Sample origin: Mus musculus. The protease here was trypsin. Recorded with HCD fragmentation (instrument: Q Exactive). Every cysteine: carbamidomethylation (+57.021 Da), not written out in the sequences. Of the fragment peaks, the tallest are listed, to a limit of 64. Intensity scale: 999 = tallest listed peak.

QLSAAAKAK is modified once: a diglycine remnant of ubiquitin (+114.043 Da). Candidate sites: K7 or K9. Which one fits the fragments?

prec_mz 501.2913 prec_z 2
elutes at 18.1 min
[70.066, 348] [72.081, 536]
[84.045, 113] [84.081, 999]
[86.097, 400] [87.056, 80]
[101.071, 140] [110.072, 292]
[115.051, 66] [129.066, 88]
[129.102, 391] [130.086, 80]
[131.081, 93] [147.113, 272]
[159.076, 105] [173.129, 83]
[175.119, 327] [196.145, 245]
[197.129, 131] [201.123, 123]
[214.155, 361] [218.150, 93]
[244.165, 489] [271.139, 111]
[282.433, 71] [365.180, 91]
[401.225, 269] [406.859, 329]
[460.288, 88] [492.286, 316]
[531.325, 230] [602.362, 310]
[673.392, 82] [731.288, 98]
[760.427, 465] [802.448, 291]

Judged by y1 at 147.113 and y2 at 218.150, the fit is to K7 and not to K9. Modification site K7, peptide QLSAAAK(gg)AK.

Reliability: 0.99
What each peak is: 84.05 is immonium Q-NH3; 84.08 is immonium K-NH3; 86.10 is immonium L/I; 101.07 is a1; 129.10 is y1-H2O; 130.09 is y1-NH3; 147.11 is y1; 201.12 is y2-NH3; 214.16 is a2; 218.15 is y2; 460.29 is y3; 492.29 is parent-H2O++; 531.33 is y4; 602.36 is y5; 760.43 is y7